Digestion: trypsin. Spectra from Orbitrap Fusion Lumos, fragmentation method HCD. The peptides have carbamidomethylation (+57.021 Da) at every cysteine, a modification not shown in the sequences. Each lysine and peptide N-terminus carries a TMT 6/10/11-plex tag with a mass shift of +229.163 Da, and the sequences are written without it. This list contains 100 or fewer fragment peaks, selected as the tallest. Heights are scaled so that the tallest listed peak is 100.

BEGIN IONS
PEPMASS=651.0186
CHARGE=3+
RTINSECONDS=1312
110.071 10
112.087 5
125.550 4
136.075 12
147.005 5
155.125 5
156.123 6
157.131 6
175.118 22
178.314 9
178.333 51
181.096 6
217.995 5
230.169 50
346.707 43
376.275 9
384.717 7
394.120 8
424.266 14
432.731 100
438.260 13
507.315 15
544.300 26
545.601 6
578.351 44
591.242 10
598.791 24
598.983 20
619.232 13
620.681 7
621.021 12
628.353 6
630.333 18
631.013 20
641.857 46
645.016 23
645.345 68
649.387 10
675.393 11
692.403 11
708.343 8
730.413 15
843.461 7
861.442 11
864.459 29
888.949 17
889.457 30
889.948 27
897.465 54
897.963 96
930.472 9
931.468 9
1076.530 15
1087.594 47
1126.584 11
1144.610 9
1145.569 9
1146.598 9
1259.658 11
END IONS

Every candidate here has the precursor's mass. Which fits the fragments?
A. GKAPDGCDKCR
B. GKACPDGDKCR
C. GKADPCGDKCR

GKACPDGDKCR, candidate B.

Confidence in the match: 90%
Labelled peaks: 175.118 (y1), 692.403 (y3), 346.707 (y3(2+)), 864.459 (y5), 432.731 (y5(2+)), 1076.530 (y7), 438.260 (b4(2+)), 1087.594 (b6), 544.300 (b6(2+)), 1144.610 (b7), 1259.658 (b8), 630.333 (b8(2+)), 645.016 (parent-H2O(3+)), 645.345 (parent-NH3(3+)), 112.087 (Imm-R-NH3), 230.169 (tag ion)